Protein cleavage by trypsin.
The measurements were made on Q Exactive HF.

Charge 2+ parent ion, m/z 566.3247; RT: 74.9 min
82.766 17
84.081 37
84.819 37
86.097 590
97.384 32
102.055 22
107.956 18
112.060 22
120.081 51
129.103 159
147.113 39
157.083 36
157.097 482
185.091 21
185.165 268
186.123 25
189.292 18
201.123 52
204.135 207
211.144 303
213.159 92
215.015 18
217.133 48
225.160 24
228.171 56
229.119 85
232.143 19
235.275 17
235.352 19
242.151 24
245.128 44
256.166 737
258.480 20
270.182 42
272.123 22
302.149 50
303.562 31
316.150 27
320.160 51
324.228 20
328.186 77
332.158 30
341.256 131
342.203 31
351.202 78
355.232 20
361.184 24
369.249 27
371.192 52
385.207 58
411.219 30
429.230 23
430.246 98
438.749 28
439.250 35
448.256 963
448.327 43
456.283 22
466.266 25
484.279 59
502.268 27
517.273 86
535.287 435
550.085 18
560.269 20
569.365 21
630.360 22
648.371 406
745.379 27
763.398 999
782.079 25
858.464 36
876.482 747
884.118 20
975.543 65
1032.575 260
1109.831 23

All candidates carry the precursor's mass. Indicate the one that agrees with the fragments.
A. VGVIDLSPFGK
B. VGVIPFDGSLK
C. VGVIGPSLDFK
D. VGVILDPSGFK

Option A, VGVIDLSPFGK. Number of matched b and y ions: 15 for A, 9 for B, 9 for C and 11 for D.

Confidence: 0.99
Fragment annotation:
* 147.113 = y1
* 204.135 = y2
* 351.202 = y3
* 448.256 = y4
* 535.287 = y5
* 648.371 = y6
* 763.398 = y7
* 876.482 = y8
* 438.749 = y8++
* 975.543 = y9
* 1032.575 = y10
* 157.097 = b2
* 256.166 = b3
* 369.249 = b4
* 484.279 = b5
* 186.123 = y2-H2O
* 430.246 = y4-H2O
* 517.273 = y5-H2O
* 630.360 = y6-H2O
* 858.464 = y8-H2O
* 466.266 = b5-H2O
* 129.103 = a2
* 228.171 = a3
* 341.256 = a4
* 456.283 = a5
* 185.091 = int SP
* 185.165 = int VI-CO
* 201.123 = int LS
* 213.159 = int VI
* 217.133 = int PF-CO
* 229.119 = int ID
* 245.128 = int PF
* 270.182 = int GVI
* 302.149 = int PFG
* 316.150 = int DLS
* 328.186 = int VID
* 332.158 = int SPF
* 342.203 = int IDL
* 385.207 = int GVID
* 84.081 = immonium K-NH3
* 86.097 = immonium L/I
* 120.081 = immonium F